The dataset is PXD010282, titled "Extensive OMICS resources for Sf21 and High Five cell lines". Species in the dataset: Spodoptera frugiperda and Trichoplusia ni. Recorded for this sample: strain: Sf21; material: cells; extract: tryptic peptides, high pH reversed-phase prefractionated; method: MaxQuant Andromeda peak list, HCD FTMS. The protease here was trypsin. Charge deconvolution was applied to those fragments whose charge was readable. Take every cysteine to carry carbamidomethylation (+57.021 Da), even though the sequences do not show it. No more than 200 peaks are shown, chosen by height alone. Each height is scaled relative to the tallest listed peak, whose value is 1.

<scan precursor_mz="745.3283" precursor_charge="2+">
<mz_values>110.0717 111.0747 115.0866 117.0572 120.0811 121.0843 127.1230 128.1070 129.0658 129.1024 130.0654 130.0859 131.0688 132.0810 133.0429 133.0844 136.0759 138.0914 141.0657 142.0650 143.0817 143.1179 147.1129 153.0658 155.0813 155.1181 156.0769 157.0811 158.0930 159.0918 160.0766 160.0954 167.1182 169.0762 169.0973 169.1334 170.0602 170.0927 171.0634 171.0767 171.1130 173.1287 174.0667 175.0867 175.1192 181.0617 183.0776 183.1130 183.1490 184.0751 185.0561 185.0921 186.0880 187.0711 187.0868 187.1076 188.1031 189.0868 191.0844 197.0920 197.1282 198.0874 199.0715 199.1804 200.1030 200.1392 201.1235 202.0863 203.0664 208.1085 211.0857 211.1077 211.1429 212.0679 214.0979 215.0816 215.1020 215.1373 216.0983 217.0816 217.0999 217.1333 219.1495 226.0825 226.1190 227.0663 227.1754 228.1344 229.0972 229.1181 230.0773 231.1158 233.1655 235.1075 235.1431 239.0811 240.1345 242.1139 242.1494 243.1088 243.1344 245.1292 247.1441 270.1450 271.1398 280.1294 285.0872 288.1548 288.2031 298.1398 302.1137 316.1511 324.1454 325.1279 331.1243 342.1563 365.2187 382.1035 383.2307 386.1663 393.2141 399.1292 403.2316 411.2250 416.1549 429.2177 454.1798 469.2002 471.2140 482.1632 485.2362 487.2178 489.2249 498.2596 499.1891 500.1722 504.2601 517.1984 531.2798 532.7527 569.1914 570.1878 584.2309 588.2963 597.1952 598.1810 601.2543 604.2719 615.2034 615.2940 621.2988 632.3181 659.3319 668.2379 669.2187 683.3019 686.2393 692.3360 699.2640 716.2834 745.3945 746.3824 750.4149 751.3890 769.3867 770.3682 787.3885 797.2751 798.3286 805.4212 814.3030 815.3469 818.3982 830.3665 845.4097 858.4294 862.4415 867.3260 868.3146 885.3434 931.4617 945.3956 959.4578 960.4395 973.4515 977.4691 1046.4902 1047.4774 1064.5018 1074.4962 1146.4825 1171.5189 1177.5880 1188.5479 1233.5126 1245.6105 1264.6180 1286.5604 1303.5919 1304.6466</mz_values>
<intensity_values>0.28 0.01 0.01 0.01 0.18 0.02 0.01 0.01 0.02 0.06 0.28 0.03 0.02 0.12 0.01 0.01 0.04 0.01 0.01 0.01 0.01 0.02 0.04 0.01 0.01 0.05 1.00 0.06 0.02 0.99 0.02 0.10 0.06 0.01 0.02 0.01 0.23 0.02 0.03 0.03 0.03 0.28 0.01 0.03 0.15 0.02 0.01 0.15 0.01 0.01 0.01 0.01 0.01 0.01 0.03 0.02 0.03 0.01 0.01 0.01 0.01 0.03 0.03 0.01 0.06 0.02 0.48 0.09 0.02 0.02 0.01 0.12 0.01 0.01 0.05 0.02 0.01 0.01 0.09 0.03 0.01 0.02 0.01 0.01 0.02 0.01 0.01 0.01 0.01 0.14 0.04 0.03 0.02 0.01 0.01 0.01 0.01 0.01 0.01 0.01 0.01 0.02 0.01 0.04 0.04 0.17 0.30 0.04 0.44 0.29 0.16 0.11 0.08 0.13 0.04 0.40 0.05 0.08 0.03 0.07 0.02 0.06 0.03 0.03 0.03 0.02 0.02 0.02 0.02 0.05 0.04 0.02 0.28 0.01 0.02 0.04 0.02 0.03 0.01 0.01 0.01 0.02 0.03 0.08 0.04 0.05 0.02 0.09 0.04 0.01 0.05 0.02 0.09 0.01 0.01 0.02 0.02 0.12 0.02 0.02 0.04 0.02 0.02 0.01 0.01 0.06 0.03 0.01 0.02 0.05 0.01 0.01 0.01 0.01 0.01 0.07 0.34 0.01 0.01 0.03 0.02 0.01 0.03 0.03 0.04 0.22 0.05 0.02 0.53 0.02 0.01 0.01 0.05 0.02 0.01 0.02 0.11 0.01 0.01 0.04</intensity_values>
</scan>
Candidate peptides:
* WDNTDAQAVFWH, probability 99%
Chemical formula: C69H88N18O20
Calculated mass: 1488.6422 Da
Precursor error: -0.1 ppm
Share of listed intensity explained: 36%
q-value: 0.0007
Neutral mass: 1488.642 Da
Specificity: one end was not made by the enzyme
Order taken from the database: W1-D2
Identified fragments:
110.0717 → imm H
111.0747 → imm H isotope
120.0811 → imm F
121.0843 → imm F isotope
156.0769 → y1
157.0811 → y1 isotope
159.0918 → imm W
160.0954 → imm W isotope
271.1398 → internal AQA
302.1137 → b2
324.1454 → y2-H2O
331.1243 → internal DNT
342.1563 → y2
386.1663 → internal DAQA
399.1292 → b3-NH3
416.1549 → b3
471.2140 → y3-H2O
489.2249 → y3
499.1891 → b4-H2O
500.1722 → b4-NH3
504.2601 → internal AVFW
517.1984 → b4
588.2963 → y4
615.2034 → b5-NH3
659.3319 → y5
686.2393 → b6-NH3
770.3682 → y6-NH3
787.3885 → y6
814.3030 → b7-NH3
858.4294 → y7
885.3434 → b8-NH3
973.4515 → y8
1074.4962 → y9
1171.5189 → y10-NH3
1188.5479 → y10
1286.5604 → y11-NH3